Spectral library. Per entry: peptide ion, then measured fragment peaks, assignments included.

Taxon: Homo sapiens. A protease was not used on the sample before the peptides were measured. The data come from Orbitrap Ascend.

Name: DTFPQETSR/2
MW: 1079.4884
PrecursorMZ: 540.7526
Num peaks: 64
110.07 2
115.09 1
120.08 9 imm F
129.10 3
136.08 8
143.08 1
171.08 2
175.12 4 y1
178.09 1
187.11 2
189.09 3 a2
201.12 2
202.08 2
203.10 1
217.08 2 b2
223.11 5
231.10 2
233.17 2
251.10 2
272.17 4
320.13 1
346.14 1 b3-H2O
360.69 1
402.20 1
418.24 2
432.72 2 y7 2+
432.75 2
434.17 1
452.18 1
466.76 1
467.23 2
469.20 1
475.77 1
485.21 1
492.24 2 y4
498.27 1
515.29 36
523.26 1
531.29 1
531.78 7
537.27 1
565.27 1
569.30 1
597.26 1
607.36 2
620.30 2 y5
628.38 2
657.37 3
717.35 43 y6
736.40 3
742.42 4
744.40 6
748.45 2
800.38 1
816.41 1
820.37 4
829.37 2
829.46 13
850.41 4
864.42 3 y7
891.43 2
916.49 7
923.47 1
1079.57 100
ID confidence: high

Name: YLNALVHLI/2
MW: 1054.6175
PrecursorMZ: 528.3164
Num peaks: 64
110.07 9 imm H
118.09 7
120.08 31
129.10 6
130.07 23
132.10 11 y1
136.08 82 imm Y
159.09 38
166.09 10
173.13 13
183.11 7
185.12 7
187.14 7
205.12 8
214.16 8
215.14 8
229.12 18
229.14 13
237.14 6
245.19 8 y2
246.14 9
249.16 100 a2
251.15 9
256.14 8
269.18 24
277.16 13 b2
284.14 26
286.14 6
299.17 9 LNA internal
312.19 7
350.22 13 LVH internal
351.25 21
369.26 19
382.24 29 y3
391.20 8 b3
392.18 6
396.19 11
397.17 8
412.20 15
414.20 12
455.26 23
457.22 9
475.23 6
481.32 11 y4
493.24 7
499.29 7
509.27 20
510.26 7
535.30 22
594.40 13 y5
606.33 8
624.34 16
648.38 29
665.44 11 y6
762.45 10 y7-NH3
774.34 6
779.48 63 y7
793.40 6
810.42 15
839.50 13
892.56 9 y8
920.47 8
924.48 14
1035.81 7
ID confidence: high

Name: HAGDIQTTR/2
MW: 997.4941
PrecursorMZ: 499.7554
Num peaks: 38
110.07 14 imm H
129.10 1
136.09 1
155.12 2
158.09 1 y1-NH3
159.11 2
175.12 4 y1
181.11 7 a2
182.13 3
183.11 3
200.14 8
209.10 15 b2
210.12 2
211.11 1
228.13 2
248.11 2 b3-H2O
276.04 1
312.96 1
340.16 1
381.15 2 b4
382.21 1
431.23 1
477.86 1
490.26 2
505.27 2 y4
545.28 3
601.01 1
618.36 8 y5
677.47 1
733.38 2 y6
747.40 1
770.39 45
790.41 32 y7
812.41 2
861.44 30 y8
901.93 2
980.49 20
998.50 100 precursor
ID confidence: high